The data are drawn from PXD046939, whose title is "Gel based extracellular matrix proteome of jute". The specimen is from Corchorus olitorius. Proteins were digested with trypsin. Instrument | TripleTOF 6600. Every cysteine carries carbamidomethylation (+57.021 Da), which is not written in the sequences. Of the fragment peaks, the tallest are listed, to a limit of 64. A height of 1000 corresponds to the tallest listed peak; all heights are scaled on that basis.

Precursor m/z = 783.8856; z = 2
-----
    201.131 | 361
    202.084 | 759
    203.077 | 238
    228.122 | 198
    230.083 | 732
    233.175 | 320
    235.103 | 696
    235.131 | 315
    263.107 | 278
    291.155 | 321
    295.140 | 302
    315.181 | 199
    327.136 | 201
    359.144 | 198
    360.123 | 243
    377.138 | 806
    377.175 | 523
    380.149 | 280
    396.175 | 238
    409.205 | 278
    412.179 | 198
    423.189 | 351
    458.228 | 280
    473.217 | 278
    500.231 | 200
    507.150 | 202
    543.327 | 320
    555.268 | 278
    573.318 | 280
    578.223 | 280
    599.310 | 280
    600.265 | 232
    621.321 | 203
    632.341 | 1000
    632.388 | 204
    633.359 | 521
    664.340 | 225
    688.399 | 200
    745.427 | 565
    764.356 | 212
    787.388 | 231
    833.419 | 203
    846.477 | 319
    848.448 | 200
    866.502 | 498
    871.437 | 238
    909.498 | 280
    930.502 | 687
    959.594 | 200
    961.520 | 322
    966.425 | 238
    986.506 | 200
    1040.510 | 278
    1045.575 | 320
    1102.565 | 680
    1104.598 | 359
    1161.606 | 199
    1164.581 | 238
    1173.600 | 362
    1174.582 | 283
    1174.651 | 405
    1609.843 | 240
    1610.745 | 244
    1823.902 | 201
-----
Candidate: DFDEVLFQHFAAK
Est. probability: 0.90
Precursor error: +3.3 ppm
From protein: Heat shock protein 70 family (COLO4_30370, A0A1R3H8V6)
Position in protein: 240-252
Precursor neutral mass: 1565.757 Da
Residues whose order the peaks leave open: D1-F2, D3-V5, F7-Q8, H9-K13
Identified fragments:
y5: 573.32
y7: 848.45
y8: 961.52
b2: 263.11
y2-NH3: 201.13
b3-H2O: 360.12
a2: 235.10